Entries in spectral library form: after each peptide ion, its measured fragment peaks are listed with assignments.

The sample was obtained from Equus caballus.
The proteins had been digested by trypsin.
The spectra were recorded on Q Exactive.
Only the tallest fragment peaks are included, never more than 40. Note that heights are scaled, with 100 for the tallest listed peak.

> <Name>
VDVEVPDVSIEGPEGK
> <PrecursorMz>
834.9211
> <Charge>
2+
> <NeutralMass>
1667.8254
idx | mass | intensity | Annotation
1 | 127.087 | 17 | internal GP-28
2 | 129.102 | 15 | y1-18
3 | 155.081 | 17 | internal GP
4 | 158.964 | 25 | 
5 | 171.076 | 22 | 
6 | 183.113 | 13 | internal SI-18
7 | 187.071 | 8 | internal EG
8 | 187.108 | 41 | a2
9 | 201.124 | 35 | internal SI
10 | 204.134 | 25 | y2
11 | 213.087 | 27 | internal PD
12 | 215.103 | 85 | b2
13 | 229.118 | 79 | internal VE
14 | 284.124 | 20 | internal EGP
15 | 286.176 | 12 | a3
16 | 312.155 | 27 | internal VPD
17 | 314.171 | 67 | b3
18 | 344.145 | 46 | internal DVE
19 | 381.177 | 16 | 
20 | 399.188 | 23 | internal PDVS
21 | 430.229 | 21 | y4
22 | 443.214 | 82 | b4
23 | 448.258 | 13 | 
24 | 487.251 | 77 | y5
25 | 598.284 | 15 | y6-18
26 | 616.294 | 41 | y6
27 | 729.376 | 12 | y7
28 | 772.367 | 13 | 
29 | 816.409 | 24 | y8
30 | 915.471 | 15 | y9
31 | 1127.558 | 100 | y11
How sure: 99%